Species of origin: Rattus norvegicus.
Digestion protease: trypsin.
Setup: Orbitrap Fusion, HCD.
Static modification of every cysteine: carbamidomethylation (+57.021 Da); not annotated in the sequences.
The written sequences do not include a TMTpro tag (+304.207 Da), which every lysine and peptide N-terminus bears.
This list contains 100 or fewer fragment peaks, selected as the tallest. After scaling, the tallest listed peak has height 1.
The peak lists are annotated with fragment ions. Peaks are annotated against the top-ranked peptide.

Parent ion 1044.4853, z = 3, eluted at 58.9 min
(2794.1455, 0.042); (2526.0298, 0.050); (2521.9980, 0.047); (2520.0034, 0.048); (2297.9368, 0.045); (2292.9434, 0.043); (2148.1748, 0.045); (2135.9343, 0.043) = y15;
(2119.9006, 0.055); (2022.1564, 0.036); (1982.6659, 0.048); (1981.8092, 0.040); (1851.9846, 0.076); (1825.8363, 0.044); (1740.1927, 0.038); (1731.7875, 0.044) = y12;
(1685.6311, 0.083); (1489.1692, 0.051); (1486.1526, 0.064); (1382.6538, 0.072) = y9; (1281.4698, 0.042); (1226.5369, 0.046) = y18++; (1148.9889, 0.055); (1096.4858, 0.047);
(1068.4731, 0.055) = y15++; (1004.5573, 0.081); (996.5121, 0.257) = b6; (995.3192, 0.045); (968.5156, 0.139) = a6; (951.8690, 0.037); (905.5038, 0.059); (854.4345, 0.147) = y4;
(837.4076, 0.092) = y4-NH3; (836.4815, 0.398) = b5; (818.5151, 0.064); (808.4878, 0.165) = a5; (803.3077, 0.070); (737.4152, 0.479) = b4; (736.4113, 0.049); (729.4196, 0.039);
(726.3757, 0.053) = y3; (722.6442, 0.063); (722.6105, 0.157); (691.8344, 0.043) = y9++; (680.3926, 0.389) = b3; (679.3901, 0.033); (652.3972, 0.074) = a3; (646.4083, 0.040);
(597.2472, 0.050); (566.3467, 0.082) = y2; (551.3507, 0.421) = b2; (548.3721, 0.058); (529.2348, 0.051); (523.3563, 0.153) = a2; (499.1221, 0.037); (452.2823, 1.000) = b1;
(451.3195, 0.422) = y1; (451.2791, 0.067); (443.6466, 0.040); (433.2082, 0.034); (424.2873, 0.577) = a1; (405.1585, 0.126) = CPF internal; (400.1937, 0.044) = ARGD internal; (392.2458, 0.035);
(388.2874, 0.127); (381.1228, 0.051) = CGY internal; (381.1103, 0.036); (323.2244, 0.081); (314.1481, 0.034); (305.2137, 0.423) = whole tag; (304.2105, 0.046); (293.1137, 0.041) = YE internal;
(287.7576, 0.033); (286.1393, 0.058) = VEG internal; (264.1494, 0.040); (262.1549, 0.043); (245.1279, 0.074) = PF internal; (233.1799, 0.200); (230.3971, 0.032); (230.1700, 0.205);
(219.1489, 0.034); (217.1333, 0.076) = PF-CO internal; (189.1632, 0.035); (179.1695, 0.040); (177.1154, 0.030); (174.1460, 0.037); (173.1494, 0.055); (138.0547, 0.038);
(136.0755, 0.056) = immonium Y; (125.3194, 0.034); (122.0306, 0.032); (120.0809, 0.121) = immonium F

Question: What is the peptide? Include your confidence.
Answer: FVEGVCPFCGYEEARGDQCDK (0.99)

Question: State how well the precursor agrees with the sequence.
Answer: Calc. m/z 1044.4887, error -3.3 ppm.

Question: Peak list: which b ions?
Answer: b1, b2, b3, b4, b5 and b6.